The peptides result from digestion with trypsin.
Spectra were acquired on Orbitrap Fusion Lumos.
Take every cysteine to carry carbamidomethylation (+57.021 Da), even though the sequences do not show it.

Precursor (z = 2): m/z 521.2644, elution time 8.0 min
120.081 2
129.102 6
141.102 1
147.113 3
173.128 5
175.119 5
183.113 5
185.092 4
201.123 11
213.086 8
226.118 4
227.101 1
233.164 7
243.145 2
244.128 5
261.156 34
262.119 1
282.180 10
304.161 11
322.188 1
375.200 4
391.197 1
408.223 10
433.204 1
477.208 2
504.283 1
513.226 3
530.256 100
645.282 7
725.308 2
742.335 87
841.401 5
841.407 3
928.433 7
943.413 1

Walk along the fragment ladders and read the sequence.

From precursor m/z 521.2644 and charge 2+, the neutral mass comes to 1040.514 Da.

The y ladder begins at 19.018 (water plus a proton) and is read from the C-terminus:
y1 175.119: +156.101 = R
y2 304.161: +129.042 = E
y3 433.204: +129.043 = E
y4 530.256: +97.052 = P
y5 645.282: +115.026 = D
y6 742.335: +97.053 = P
y7 841.407: +99.072 = V
y8 928.433: +87.026 = S
From the last y ion to the whole peptide (MH+): 113.09 = L/I

The matched peptide reads LSVPDPEER and has a calculated mass of 1040.514 Da. The steps do not tell L from I, so the letters chosen there are not shown by the ladders.

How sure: 99%
Ion assignments: 530.256: y(4), 742.335: y(6), 201.123: b(2), 304.161: y(2), 282.180: b(3)-H2O, 213.086: PD internal, 928.433: y(8), 645.282: y(5), 183.113: b(2)-H2O, 175.119: y(1), 173.128: a(2), 185.092: PD-CO internal, 513.226: y(4)-NH3, 841.407: y(7), 725.308: y(6)-NH3, 227.101: PE internal, 433.204: y(3)